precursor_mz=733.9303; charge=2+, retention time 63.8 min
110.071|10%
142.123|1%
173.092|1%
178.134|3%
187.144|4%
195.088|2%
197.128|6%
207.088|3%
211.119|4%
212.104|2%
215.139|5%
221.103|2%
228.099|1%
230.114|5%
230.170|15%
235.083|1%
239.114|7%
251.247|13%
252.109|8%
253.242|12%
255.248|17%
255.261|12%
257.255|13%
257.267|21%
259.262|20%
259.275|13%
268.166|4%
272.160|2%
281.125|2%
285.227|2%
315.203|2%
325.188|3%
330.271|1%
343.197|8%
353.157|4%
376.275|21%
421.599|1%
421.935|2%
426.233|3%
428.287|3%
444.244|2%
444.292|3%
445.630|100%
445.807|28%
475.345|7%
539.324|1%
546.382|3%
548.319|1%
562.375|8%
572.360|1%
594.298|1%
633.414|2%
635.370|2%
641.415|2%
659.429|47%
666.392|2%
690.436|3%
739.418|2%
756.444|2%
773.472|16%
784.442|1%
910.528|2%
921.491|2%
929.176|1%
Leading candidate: LTAGITHNPSVK[TMT6plex]
Conf.: 98%
Calculated mass: 1465.8456 Da | Error: +0.3 ppm | Share of listed intensity explained: 36% | Protein match: Vitellinogen open beta-sheet domain-containing protein (MGAL_10B011716, A0A8B6HL13) | Residues: 1337-1348 | Organism: Mytilus galloprovincialis
Fragment annotation: 659.429 y4, 376.275 y1, 773.472 y5, 230.170 cleaved tag, 110.071 Imm-H, 343.197 b4, 562.375 y3, 475.345 y2, 197.128 b2-H2O, 230.114 internal TAG, 215.139 b2, 268.166 b3-H2O, 187.144 a2, 353.157 internal THN, 325.188 b4-H2O, 910.528 y6, 212.104 internal TAG-H2O, 272.160 internal GIT, 756.444 y5-NH3, 641.415 y4-H2O, 444.244 b9-H2O(2+), 315.203 a4, 539.324 b6-H2O

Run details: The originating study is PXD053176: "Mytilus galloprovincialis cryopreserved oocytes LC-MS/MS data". The sample derives from Mytilus galloprovincialis. Sample conditions: material: oocytes; multiplexed conditions: seawater control, DMSO 1.5 M, ethylene glycol 1.5 M, each cryoprotectant with flash freezing or monitored slow freezing; fraction: 5. Proteins were digested with trypsin. Acquired on LTQ Orbitrap Elite.